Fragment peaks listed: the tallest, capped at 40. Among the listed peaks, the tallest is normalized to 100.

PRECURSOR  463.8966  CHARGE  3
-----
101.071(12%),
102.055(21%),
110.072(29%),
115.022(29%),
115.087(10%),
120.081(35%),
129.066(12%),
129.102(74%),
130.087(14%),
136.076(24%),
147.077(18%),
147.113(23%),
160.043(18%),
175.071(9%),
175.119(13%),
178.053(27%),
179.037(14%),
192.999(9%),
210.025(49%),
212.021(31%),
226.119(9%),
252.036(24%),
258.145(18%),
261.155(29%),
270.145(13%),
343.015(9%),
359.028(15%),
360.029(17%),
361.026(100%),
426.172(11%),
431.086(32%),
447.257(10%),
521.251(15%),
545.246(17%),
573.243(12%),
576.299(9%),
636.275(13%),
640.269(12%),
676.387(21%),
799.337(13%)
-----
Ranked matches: {"SSHNFQLESVNK": "99%"}
PTMs: none; Formula: C59H92N18O21; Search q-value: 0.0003; Source protein: Golgi membrane protein 1 (GOLM1, Q8NBJ4); Organism: Homo sapiens; Measured neutral mass: 1388.668 Da; Order taken from the database: H3-N4, Q6-L7, S9-V10
Labelled peaks: imm Q at 101.07 | imm E at 102.06 | imm H at 110.07 | imm F at 120.08 | y(1)-18 at 129.10 | y(1)-17 at 130.09 | a(2) at 147.08 | y(1) at 147.11 | b(2) at 175.07 | y(2) at 261.16 | b(4) at 426.17 | y(4) at 447.26 | a(5) at 545.25 | b(5) at 573.24 | y(5) at 576.30

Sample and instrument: The origin of the sample is Homo sapiens. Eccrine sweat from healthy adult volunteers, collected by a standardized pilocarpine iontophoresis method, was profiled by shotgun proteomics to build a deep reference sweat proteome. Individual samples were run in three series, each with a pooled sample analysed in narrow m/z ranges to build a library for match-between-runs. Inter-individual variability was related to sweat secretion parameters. Experimental condition: material: eccrine sweat; clinical group: healthy. Protease: trypsin. The spectra were recorded on Q Exactive Plus. The peak lists were processed by MaxQuant, which moves fragments of known charge to their 1+ m/z.